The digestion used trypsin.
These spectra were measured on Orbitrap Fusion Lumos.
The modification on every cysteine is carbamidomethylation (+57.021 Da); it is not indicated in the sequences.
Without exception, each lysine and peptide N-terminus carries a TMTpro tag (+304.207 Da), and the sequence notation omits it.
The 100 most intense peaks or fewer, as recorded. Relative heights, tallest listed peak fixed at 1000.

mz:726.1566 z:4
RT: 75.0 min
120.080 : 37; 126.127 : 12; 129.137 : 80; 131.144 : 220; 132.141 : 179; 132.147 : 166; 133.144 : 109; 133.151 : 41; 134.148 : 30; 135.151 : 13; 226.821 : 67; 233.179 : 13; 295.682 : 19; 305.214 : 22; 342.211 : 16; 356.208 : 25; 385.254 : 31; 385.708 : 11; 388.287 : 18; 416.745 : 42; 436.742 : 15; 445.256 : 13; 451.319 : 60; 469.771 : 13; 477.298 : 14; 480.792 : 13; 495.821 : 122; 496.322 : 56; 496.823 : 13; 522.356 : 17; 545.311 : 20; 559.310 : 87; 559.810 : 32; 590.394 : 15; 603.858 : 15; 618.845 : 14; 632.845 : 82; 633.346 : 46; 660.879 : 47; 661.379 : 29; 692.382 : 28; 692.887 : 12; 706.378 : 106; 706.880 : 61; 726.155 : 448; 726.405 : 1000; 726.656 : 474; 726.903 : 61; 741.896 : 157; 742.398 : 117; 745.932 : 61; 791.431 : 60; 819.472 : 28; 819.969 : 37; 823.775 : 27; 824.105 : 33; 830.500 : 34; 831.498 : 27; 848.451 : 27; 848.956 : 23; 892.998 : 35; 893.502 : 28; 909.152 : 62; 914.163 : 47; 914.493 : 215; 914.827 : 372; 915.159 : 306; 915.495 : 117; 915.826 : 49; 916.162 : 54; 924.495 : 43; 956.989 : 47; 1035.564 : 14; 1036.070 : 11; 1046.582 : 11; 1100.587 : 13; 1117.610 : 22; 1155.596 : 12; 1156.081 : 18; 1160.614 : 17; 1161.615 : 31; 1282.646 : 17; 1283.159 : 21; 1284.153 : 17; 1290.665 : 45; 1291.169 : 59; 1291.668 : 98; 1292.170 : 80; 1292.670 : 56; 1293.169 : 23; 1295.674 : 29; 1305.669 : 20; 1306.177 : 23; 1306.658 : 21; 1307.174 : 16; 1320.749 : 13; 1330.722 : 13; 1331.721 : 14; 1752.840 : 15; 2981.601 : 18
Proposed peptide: ERIEGVEFFAVNTDAQALRK
Match probability: 99%
Elemental formula: C117[13C]14H211N31[15N]4O38; Calculated monoisotopic mass: 2900.6005 Da; Precursor mass error: -1.1 ppm; Bond coverage: 11 of 19; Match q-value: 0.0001; Order taken from the database: E1-R2, I3-E4, V6-E7, T13-D14, A15-R19
Assigned peaks: 120.080 (Imm-F), 126.127 (reporter ion), 129.137 (reporter ion), 131.144 (reporter ion), 132.141 (reporter ion), 132.147 (reporter ion), 133.144 (reporter ion), 133.151 (reporter ion), 134.148 (reporter ion), 135.151 (reporter ion), 295.682 (b2++), 305.214 (intact tag), 416.745 (b4++), 436.742 (b5-NH3++), 445.256 (b5++), 451.319 (y1), 495.821 (y6++), 496.322 (y6++ iso1), 496.823 (y6++ iso2), 559.310 (b7++), 559.810 (b7++ iso1), 590.394 (y2-NH3), 603.858 (y8++), 632.845 (b8++), 633.346 (b8++ iso1), 660.879 (y9++), 661.379 (y9++ iso1), 706.378 (b9++), 706.880 (b9++ iso1), 726.155 (prec++++), 726.405 (prec++++ iso1), 726.656 (prec++++ iso2), 726.903 (prec++++ iso3), 741.896 (b10++), 742.398 (b10++ iso1), 745.932 (y11++), 791.431 (b11++), 819.472 (y12++), 819.969 (y12++ iso1), 848.451 (b12++), 848.956 (b12++ iso1), 892.998 (y13++), 893.502 (y13++ iso1), 1035.564 (y16++), 1036.070 (y16++ iso1), 1100.587 (b7-NH3), 1117.610 (b7), 1320.749 (y9)